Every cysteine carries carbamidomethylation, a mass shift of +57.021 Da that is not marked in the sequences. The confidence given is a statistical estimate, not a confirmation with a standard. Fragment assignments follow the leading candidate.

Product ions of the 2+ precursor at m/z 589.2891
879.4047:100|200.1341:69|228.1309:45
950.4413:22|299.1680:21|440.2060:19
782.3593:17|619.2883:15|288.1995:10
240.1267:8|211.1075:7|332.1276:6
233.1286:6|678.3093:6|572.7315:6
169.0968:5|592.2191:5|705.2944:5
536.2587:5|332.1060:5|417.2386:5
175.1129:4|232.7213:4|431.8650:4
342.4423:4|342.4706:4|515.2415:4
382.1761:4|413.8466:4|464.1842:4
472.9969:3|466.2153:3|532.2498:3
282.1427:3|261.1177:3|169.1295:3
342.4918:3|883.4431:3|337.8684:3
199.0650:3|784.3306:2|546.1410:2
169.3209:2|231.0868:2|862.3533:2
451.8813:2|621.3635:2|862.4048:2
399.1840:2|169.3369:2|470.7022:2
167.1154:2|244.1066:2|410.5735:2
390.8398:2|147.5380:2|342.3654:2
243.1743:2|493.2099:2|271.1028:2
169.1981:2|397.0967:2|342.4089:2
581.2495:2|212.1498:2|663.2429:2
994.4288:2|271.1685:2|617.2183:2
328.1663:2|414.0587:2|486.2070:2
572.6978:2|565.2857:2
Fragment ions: 169.0968 int AP, 175.1129 y1, 200.1341 a2, 211.1075 b2-NH3, 228.1309 b2, 233.1286 int PY-CO, 261.1177 int PY, 271.1685 a3, 282.1427 b3-NH3, 288.1995 y2, 299.1680 b3, 332.1060 int SDE, 417.2386 y3, 440.2060 y7++, 515.2415 y4-NH3, 592.2191 int PYSDE, 619.2883 y5, 705.2944 int PYSDEL, 782.3593 y6, 879.4047 y7, 950.4413 y8
ID: NLAPYSDELR (near certain)
Error: -11.8 ppm
Cleavages seen: 7 of 9
Protein match: Apolipoprotein A-I (APOA1, P08250)
Protein positions: 185-194
Species: Gallus gallus
Order not fixed by the main ion series: N1-L2, S6-D7

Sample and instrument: Source organism: Gallus gallus. Sample conditions: strain: Hy-line Brown; material: serum; heat stress: chronic cyclic 27-35 °C; method: nanoLC-MS/MS Q-TOF positive mode. Protein cleavage by trypsin.